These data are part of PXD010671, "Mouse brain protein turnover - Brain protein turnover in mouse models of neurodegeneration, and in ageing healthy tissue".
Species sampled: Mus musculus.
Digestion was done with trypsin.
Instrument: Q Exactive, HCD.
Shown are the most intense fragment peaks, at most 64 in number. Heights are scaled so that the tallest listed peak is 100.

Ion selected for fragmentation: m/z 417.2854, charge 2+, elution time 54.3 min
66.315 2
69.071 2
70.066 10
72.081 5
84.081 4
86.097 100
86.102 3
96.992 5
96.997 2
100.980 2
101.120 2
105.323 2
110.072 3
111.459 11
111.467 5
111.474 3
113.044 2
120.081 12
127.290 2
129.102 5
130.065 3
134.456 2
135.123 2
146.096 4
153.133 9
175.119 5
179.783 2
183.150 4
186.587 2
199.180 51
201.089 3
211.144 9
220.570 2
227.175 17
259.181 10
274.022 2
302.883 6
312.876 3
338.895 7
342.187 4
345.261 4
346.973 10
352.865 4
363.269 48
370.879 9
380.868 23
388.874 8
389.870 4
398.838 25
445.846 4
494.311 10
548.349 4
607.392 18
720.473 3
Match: LLLMPLK[+6.0201]
Estimated confidence: 99%
Elemental formula: C34[13C]6H74N8O8S; Theoretical neutral mass: 832.5552 Da; Share of listed intensity explained: 57%; Bonds covered: 5 of 6; Protein match: Electrogenic sodium bicarbonate cotransporter 1 (Slc4a4, O88343); Organism: Mus musculus; Observed mass: 832.556 Da; Order taken from the database: P5-L6
Labelled peaks: 153.133 -> y1 +K[+6.0201], 363.269 -> y3 +PL, 494.311 -> y4 +M, 607.392 -> y5 +L, 720.473 -> y6 +L, 227.175 -> b2 +LL, 135.123 -> y1-18, 345.261 -> y3-18, 199.180 -> a2, 183.150 -> int PL-28, 211.144 -> int PL, 70.066 -> P immonium, 86.097 -> L/I immonium